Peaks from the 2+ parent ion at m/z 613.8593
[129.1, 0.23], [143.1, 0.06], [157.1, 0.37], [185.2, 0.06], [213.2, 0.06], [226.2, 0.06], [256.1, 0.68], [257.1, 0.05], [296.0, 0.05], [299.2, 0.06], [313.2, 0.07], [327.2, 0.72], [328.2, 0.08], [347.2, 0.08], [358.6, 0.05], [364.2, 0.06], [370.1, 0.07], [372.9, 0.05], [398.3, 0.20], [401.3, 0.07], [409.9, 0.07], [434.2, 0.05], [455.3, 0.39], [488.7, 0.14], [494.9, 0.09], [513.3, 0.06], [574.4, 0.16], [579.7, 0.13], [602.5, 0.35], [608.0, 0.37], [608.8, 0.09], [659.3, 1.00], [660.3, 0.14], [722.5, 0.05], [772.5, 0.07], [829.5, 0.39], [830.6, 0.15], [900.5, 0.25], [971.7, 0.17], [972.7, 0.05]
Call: (+43.01)-LVAAGIPQSSIK
Match probability: 90%
Alternatives: none in contention
Elemental formula: C54H95N15O17
Monoisotopic mass: 1225.7030 Da
Error: +0.8 ppm
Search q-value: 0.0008
Residues the ladder does not order: P7-Q8, S10-K12
Peak labels:
y3 347.2
y4 434.2
y6 659.3
y7 772.5
y8 829.5
y9 900.5
y10 971.7
b1 157.1
b2 256.1
b3 327.2
b4 398.3
b5 455.3
a3 299.2
a1 or y1-H2O 129.1
y6 isotope 660.3
y8 isotope 830.6
y10 isotope 972.7

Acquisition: Sampled organism(s): Methylorubrum extorquens PA1. Recorded for this sample: strain: PA1; material: bacterial cells; setting: in planta (Arabidopsis thaliana phyllosphere). Enzyme: trypsin. Instrument = Orbitrap Fusion; fragmentation = HCD. Fragment tolerance: 0.5 m/z.